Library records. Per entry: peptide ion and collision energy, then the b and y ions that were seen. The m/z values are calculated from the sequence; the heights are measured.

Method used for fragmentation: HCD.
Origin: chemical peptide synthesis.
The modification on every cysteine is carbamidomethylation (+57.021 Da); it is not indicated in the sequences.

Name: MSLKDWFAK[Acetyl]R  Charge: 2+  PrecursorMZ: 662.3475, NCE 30
175.119:13 y1
219.080:15 b2
332.164:3 b3
345.224:5 y2
416.262:14 y3
460.259:4 b4
496.769:37 y7++
553.311:27 y8++
563.330:26 y4
575.286:17 b5
596.827:31 y9++
749.409:50 y5
761.365:4 b6
864.436:100 y6
908.433:2 b7
992.531:30 y7
1105.615:8 y8
1149.576:1 b9
1192.647:8 y9

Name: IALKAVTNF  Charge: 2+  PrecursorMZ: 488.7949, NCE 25
166.086:100 y1
185.128:80 b2
280.129:31 y2
298.213:7 b3
381.177:15 y3
406.255:11 b8++
426.307:5 b4
497.345:8 b5
551.282:6 y5
596.413:33 b6
697.461:41 b7
792.461:100 y7
811.504:46 b8
863.499:62 y8

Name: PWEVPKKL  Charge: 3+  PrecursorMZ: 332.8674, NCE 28
132.102:26 y1
243.176:48 y4++
260.197:64 y2
284.139:61 b2
292.710:6 y5++
388.292:25 y3
413.182:100 b3
433.250:5 b7++
450.271:29 y7++
485.345:84 y4
512.250:15 b4
584.413:35 y5
713.456:19 y6

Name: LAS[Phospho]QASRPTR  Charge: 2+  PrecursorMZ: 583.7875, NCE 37
175.119:87 y1
185.128:18 b2
344.198:9 y6++
373.219:100 y3
408.228:64 y7++
616.353:8 y5
687.390:9 y6
815.448:20 y7

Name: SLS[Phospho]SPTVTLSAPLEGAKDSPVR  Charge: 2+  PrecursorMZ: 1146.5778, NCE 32
175.119:6 y1
201.123:4 b2
371.240:4 y3
458.272:34 y4
573.299:7 y5
701.394:8 y6
770.920:4 y15++
829.453:17 y8
919.505:35 y18++
958.495:5 y9
963.021:18 y19++
1071.579:4 y10
1168.632:100 y11
1239.669:39 y12
1326.701:65 y13
1439.785:30 y14
1540.833:43 y15
1639.901:6 y16

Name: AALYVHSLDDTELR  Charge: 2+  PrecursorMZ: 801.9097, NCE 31
143.081:4 b2
175.119:9 y1
256.166:45 b3
288.203:22 y2
417.246:1 y3
419.229:30 b4
518.293:32 y4
543.265:43 y9++
592.799:14 y10++
633.320:16 y5
655.356:15 b6
674.331:16 y11++
730.873:14 y12++
742.388:7 b7
748.347:12 y6
766.391:5 y13++
855.472:2 b8
861.431:22 y7
948.463:69 y8
970.499:4 b9
1085.522:100 y9
1184.591:32 y10
1315.616:4 b12
1347.654:11 y11

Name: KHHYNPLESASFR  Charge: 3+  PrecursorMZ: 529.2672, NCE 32
175.119:5 y1
266.161:4 b2
322.187:2 y2
340.667:7 b5++
389.193:27 b6++
403.220:3 b3
409.219:11 y3
445.735:16 b7++
453.738:10 y8++
480.257:11 y4
510.257:5 b8++
510.759:2 y9++
566.283:4 b4
567.289:53 y5
660.820:3 y11++
680.326:16 b5
696.331:100 y6
729.350:2 y12++
809.415:12 y7
890.463:2 b7
906.468:13 y8
1020.511:2 y9
1183.574:2 y10

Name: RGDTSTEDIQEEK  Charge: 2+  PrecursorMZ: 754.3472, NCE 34
147.113:16 y1
276.155:15 y2
329.157:14 b3
405.198:7 y3
430.204:2 b4
431.680:5 b8++
488.223:3 b9++
517.237:5 b5
533.257:6 y4
616.773:2 b11++
618.284:5 b6
646.341:9 y5
747.327:12 b7
761.368:2 y6
862.354:100 b8
975.438:27 b9
1103.496:19 b10
1179.538:2 y10
1232.539:18 b11
1361.582:11 b12

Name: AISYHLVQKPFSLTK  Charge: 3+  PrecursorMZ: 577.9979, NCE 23
185.128:13 b2
346.703:4 y6++
580.856:2 y10++
649.385:11 y11++
692.398:16 y6
730.917:9 y12++
774.433:100 y13++
784.435:4 b7
912.494:4 b8

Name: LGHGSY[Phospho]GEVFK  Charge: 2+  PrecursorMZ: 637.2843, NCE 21
147.113:6 y1
294.181:7 y2
308.172:14 b3
365.193:3 b4
393.250:3 y3
552.232:100 y9++
580.742:14 y10++
881.319:3 b8
909.375:4 y7
966.397:16 y8
980.387:6 b9
1127.456:5 b10

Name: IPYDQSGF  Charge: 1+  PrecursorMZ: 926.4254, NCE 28
211.144:21 b2
374.207:12 b3
438.198:10 y4
489.234:26 b4
553.225:8 y5
617.293:41 b5
704.325:23 b6
761.346:9 b7
813.341:100 y7

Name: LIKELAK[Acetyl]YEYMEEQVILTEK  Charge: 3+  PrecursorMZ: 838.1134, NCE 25
147.113:14 y1
227.175:10 b2
276.155:17 y2
377.203:67 y3
419.773:9 b7++
484.313:3 b4
490.287:82 y4
501.305:5 b8++
565.826:38 b9++
597.397:17 b5
603.371:59 y5
610.316:5 y10++
647.358:33 b10++
668.434:18 b6
691.847:19 y11++
702.440:45 y6
712.878:4 b11++
777.400:13 b12++
830.498:46 y7
841.921:12 b13++
905.950:21 b14++
955.484:29 b15++
959.541:69 y8
1001.603:25 b8
1012.026:4 b16++
1088.583:100 y9
1130.646:54 b9
1143.582:16 y18++
1219.624:64 y10
1293.709:37 b10
1382.687:44 y11
1424.749:11 b11
1511.730:15 y12
1674.793:5 y13

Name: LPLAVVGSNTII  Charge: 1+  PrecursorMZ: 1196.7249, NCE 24
395.265:3 b4
494.334:15 b5
593.402:51 b6
604.330:1 y6
650.424:14 b7
703.398:22 y7
737.456:12 b8
802.467:6 y8
851.499:19 b9
873.504:6 y9
952.546:49 b10
986.588:2 y10
1065.630:100 b11
1083.641:3 y11